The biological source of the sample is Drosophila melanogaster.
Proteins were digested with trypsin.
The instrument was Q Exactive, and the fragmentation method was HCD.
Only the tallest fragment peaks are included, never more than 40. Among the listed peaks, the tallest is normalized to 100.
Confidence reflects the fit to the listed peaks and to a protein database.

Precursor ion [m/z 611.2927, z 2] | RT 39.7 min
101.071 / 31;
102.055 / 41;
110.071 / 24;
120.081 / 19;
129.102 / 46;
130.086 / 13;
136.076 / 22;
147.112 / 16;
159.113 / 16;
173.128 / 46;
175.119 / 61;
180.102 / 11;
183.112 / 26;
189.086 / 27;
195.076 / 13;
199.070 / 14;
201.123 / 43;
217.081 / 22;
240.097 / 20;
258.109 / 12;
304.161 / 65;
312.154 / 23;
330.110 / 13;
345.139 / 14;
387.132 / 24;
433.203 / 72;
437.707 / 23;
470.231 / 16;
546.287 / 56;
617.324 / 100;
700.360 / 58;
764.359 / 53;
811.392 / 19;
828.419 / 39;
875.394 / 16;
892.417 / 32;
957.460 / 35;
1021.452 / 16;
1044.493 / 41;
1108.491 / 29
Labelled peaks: 175.119: y1, 304.161: y2, 433.203: y3, 546.287: y4, 617.324: y5, 764.359: y6, 892.417: y7, 1021.452: y8, 1108.491: y9, 201.123: b2, 700.360: y6-CH4SO, 828.419: y7-CH4SO, 875.394: y7-NH3, 437.707: y7-H2O++, 957.460: y8-CH4SO, 1044.493: y9-CH4SO, 183.112: b2-H2O, 312.154: b3-H2O, 173.128: a2, 189.086: int(SE-CO), 199.070: int(SE-H2O), 217.081: int(SE), 240.097: int(EQ-H2O), 258.109: int(EQ), 345.139: int(SEQ), 101.071: imm Q, 102.055: imm E
Possible peptides: {"LSEQM[Oxidation]ALEER": "99%"}
Modifications: oxidation on M5 | Calculated monoisotopic mass: 1220.5707 Da | Observed mass: 1220.571 Da